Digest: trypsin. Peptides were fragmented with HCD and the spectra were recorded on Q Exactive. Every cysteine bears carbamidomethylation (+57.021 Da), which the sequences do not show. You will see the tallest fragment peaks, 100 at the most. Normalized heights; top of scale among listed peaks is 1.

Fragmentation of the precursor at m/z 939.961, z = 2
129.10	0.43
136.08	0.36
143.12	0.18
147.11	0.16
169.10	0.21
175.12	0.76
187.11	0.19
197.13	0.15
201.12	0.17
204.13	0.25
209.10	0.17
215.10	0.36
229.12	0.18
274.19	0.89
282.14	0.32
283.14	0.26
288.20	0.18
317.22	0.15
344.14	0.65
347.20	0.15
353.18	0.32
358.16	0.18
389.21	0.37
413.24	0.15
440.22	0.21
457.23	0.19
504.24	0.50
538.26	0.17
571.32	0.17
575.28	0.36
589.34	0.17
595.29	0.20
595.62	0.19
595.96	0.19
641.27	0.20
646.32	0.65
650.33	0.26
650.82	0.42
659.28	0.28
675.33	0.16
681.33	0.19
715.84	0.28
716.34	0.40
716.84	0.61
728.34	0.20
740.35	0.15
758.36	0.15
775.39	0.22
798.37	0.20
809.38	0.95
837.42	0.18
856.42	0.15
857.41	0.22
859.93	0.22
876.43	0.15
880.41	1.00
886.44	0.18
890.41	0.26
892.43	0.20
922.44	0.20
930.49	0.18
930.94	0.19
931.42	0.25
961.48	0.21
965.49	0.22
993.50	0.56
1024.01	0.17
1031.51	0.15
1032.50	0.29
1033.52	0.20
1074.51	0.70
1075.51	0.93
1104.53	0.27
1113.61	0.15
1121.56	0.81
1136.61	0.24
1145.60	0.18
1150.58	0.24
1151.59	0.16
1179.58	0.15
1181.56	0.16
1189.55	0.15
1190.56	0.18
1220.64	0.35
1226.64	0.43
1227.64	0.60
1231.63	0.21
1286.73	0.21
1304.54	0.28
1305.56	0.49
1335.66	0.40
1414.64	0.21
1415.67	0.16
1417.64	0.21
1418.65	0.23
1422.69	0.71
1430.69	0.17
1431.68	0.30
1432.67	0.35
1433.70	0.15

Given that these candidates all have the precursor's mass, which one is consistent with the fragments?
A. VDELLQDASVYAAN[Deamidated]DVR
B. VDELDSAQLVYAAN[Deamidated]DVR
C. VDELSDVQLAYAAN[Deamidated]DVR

C, peptide VDELSDVQLAYAAN[Deamidated]DVR.

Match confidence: almost certain, 99%
Explained peaks:
136.08,immonium Y
175.12,y1
187.11,a2
215.10,b2
274.19,y2
344.14,b3
358.16,int DEL
389.21,y3
457.23,b4
504.24,y4
575.28,y5
641.27,b6-18
646.32,y6
659.28,b6
740.35,b7-18
758.36,b7
809.38,y7
880.41,y8
930.94,precursor-18^2
993.50,y9
1104.53,y10-17
1121.56,y10
1220.64,y11
1335.66,y12
1422.69,y13